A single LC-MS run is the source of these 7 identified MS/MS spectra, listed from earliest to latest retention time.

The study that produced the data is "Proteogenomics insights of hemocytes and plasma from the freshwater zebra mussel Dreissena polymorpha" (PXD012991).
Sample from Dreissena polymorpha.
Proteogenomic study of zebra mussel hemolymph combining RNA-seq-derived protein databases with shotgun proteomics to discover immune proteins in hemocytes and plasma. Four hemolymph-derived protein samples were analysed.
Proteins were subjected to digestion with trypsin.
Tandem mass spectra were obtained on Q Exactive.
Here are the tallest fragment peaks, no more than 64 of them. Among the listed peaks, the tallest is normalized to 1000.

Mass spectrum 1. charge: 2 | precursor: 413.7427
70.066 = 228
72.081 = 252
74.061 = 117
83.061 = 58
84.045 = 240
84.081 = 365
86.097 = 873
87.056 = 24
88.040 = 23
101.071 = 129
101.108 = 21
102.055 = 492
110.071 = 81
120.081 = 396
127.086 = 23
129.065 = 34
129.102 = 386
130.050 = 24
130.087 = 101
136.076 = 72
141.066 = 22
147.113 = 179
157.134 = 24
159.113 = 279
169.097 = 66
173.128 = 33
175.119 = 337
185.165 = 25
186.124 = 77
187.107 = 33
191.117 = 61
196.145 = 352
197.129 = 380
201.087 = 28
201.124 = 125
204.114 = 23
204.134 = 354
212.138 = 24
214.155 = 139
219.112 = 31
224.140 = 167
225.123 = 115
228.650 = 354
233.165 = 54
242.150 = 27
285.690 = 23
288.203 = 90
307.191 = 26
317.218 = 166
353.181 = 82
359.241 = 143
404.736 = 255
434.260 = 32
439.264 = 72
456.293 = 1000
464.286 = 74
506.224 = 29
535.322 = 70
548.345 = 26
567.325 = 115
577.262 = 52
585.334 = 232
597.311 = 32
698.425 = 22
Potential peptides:
- QLEPALR [confident, 99%]
Peak assignments: 70.066 immonium P, 84.045 immonium E-H2O, 86.097 immonium L/I, 101.071 a_1, 102.055 immonium E, 169.097 PA internal, 175.119 y_1, 214.155 a_2, 224.140 b_2-H2O, 225.123 b_2-NH3, 228.650 y_4^2+, 242.150 b_2, 288.203 y_2, 353.181 b_3-H2O, 359.241 y_3, 404.736 parent-H2O^2+, 439.264 y_4-NH3, 456.293 y_4, 567.325 y_5-H2O, 585.334 y_5, 698.425 y_6
Probable co-eluting peptide: M(+15.99)KETAEAFLGK (3+), giving 147.113 y_1, 204.134 y_2, 317.218 y_3, 464.286 y_4, 506.224 b_4, 535.322 y_5, 577.262 b_5

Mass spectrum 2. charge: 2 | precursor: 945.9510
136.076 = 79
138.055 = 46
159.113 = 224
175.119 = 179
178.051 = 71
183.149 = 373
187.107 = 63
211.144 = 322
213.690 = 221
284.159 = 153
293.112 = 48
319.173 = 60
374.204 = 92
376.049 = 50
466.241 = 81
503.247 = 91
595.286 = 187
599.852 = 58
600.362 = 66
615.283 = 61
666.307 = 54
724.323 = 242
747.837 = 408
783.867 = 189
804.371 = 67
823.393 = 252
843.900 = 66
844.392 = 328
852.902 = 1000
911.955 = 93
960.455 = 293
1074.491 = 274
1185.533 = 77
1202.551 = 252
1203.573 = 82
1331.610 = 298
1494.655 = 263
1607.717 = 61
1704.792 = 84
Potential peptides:
- SVPIYEQNHVEEFSGR [confident, 99%]
Peak assignments: 136.076 immonium Y, 159.113 a_2, 175.119 y_1, 183.149 PI-CO internal, 187.107 b_2, 211.144 PI internal, 284.159 b_3, 293.112 YE internal, 319.173 y_3, 374.204 PIY internal, 466.241 y_4, 503.247 PIYE internal, 595.286 y_5, 666.307 y_11^2+, 724.323 y_6, 747.837 y_12^2+, 804.371 y_13^2+, 823.393 y_7, 843.900 y_14-H2O^2+, 844.392 y_14-NH3^2+, 852.902 y_14^2+, 960.455 y_8, 1074.491 y_9, 1185.533 y_10-NH3, 1202.551 y_10, 1331.610 y_11, 1494.655 y_12, 1607.717 y_13, 1704.792 y_14

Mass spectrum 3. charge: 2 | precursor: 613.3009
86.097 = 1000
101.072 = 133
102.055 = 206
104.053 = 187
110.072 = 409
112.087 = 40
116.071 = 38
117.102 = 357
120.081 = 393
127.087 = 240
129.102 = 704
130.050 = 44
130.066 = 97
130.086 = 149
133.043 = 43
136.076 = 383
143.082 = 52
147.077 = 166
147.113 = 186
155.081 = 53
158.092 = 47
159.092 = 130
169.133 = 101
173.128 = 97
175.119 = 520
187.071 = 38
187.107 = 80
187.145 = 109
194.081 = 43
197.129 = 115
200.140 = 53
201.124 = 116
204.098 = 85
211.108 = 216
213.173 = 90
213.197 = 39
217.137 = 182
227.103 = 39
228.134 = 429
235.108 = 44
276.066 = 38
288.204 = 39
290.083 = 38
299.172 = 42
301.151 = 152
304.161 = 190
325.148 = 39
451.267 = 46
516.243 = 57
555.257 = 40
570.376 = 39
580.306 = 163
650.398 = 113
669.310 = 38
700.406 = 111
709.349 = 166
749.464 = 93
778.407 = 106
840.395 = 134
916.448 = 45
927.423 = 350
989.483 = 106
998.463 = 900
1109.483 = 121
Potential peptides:
- VQASMEEYLR [confident, 99%]
Peak assignments: 86.097 immonium L/I, 101.072 immonium Q, 102.055 immonium E, 104.053 immonium M, 112.087 immonium R-NH3, 136.076 immonium Y, 158.092 y_1-NH3, 175.119 y_1, 200.140 a_2, 211.108 b_2-NH3, 228.134 b_2, 288.204 y_2, 299.172 b_3, 451.267 y_3, 580.306 y_4, 709.349 y_5, 840.395 y_6, 927.423 y_7, 998.463 y_8, 1109.483 y_9-NH3

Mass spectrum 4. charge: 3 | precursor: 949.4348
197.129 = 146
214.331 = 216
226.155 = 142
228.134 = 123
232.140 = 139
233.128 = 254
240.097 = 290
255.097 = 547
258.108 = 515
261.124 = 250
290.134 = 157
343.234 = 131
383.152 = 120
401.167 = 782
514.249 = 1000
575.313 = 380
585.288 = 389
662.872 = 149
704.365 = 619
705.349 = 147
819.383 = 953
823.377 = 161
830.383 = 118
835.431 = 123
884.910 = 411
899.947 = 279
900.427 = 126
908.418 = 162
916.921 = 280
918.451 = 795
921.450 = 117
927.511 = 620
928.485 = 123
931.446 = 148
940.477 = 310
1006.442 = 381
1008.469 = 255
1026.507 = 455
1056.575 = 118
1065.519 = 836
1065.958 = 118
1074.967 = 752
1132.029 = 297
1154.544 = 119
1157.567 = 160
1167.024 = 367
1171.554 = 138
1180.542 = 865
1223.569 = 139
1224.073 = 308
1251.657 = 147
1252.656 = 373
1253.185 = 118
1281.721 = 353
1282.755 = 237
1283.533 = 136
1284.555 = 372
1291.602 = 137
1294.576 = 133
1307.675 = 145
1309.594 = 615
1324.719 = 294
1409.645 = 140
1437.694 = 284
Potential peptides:
- (+42.01)-TEQLAIHSNEEDKEDFVDESIAER [confident, 99%]
Peak assignments: 240.097 EQ-H2O internal, 255.097 b_2-H2O, 258.108 EQ internal, 383.152 b_3-H2O, 401.167 b_3, 514.249 b_4, 575.313 y_5, 585.288 b_5, 704.365 y_6, 819.383 y_7, 835.431 b_7, 918.451 y_8, 1006.442 y_17^2+, 1065.519 y_9, 1065.958 y_18-H2O^2+, 1074.967 y_18^2+, 1167.024 y_20^2+, 1180.542 y_10, 1223.569 y_21^2+, 1224.073 y_21^2+ isotope, 1294.576 b_11, 1309.594 y_11, 1437.694 y_12

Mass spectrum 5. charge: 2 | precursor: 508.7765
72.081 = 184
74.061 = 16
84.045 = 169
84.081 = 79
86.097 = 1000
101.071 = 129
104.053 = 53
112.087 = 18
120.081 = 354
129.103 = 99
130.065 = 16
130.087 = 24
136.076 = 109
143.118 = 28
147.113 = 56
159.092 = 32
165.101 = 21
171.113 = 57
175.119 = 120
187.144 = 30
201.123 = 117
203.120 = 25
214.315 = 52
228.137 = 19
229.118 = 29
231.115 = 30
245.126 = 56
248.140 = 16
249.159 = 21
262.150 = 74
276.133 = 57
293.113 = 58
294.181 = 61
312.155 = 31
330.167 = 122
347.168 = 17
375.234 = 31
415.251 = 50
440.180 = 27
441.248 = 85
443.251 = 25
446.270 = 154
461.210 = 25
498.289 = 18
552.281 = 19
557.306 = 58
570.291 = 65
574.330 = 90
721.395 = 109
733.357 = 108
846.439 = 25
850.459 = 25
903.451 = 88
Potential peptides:
- LGLYEFFK [confident, 99%]
Peak assignments: 84.045 immonium E-H2O, 84.081 immonium K-NH3, 86.097 immonium L/I, 120.081 immonium F, 129.103 y_1-H2O, 130.087 y_1-NH3, 136.076 immonium Y, 143.118 a_2, 147.113 y_1, 171.113 b_2, 293.113 YE internal, 294.181 y_2, 440.180 YEF internal, 441.248 y_3, 552.281 y_4-H2O, 570.291 y_4, 733.357 y_5, 846.439 y_6

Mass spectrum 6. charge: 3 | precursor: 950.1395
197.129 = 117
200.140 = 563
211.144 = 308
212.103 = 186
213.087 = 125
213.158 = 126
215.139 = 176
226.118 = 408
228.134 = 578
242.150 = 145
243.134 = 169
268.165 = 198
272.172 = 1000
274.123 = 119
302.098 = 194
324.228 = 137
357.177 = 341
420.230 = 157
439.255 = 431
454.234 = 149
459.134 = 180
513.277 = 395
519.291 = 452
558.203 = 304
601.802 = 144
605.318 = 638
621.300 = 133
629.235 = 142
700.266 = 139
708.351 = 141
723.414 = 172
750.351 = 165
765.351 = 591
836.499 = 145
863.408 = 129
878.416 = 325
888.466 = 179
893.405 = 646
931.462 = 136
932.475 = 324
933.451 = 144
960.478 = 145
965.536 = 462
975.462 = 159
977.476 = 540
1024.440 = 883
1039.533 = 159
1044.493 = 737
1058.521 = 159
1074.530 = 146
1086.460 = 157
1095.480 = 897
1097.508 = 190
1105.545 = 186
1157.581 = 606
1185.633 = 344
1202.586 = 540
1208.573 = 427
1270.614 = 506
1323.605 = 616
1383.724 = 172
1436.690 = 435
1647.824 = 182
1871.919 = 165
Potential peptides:
- NLEAANQHVPQPLLDLAMQC(+57.02)PWFR [confident, 99%]
Peak assignments: 197.129 VP internal, 200.140 a_2, 211.144 PL internal, 215.139 LE-CO internal, 226.118 PQ internal, 228.134 b_2, 243.134 LE internal, 324.228 PLL internal, 357.177 b_3, 439.255 PLLD internal, 601.802 b_11^2+, 605.318 y_4, 765.351 y_5, 878.416 b_8, 893.405 y_6, 977.476 b_9, 1024.440 y_7, 1074.530 b_10, 1095.480 y_8, 1202.586 b_11, 1208.573 y_9, 1323.605 y_10, 1436.690 y_11, 1871.919 y_15

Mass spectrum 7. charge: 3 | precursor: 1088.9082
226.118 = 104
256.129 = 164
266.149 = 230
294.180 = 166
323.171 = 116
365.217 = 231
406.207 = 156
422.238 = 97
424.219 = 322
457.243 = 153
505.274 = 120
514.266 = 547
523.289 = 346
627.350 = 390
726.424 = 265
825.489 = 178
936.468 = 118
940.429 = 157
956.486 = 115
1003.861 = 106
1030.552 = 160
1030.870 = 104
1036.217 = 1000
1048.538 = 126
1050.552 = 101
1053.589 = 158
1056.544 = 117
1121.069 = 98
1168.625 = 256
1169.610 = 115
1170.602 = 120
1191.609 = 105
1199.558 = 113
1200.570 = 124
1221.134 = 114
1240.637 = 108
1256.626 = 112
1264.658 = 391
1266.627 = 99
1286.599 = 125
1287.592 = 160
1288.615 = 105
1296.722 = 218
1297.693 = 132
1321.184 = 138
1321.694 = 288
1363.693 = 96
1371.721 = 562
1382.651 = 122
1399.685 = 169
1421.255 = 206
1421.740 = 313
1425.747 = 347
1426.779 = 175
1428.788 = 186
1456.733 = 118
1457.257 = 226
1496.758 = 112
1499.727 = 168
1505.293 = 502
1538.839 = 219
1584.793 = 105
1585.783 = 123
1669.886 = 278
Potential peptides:
- TGPPAVTLSTVEEANKMIEKDEVVVIGYFK [confident, 99%]
Peak assignments: 256.129 b_3, 266.149 PPA internal, 294.180 y_2, 323.171 GPPA internal, 365.217 PPAV internal, 406.207 b_5-H2O, 424.219 b_5, 457.243 y_3, 505.274 b_6-H2O, 514.266 y_4, 523.289 b_6, 627.350 y_5, 726.424 y_6, 825.489 y_7, 1003.861 y_27^3+, 1036.217 y_28^3+, 1053.589 y_9, 1056.544 y_18^2+, 1121.069 y_19^2+, 1168.625 y_10, 1170.602 y_20^2+, 1221.134 y_21^2+, 1264.658 y_22^2+, 1296.722 y_11, 1321.184 y_23^2+, 1321.694 y_23^2+ isotope, 1371.721 y_24^2+, 1421.255 y_25^2+, 1425.747 y_12, 1496.758 y_27-NH3^2+, 1505.293 y_27^2+, 1538.839 y_13, 1669.886 y_14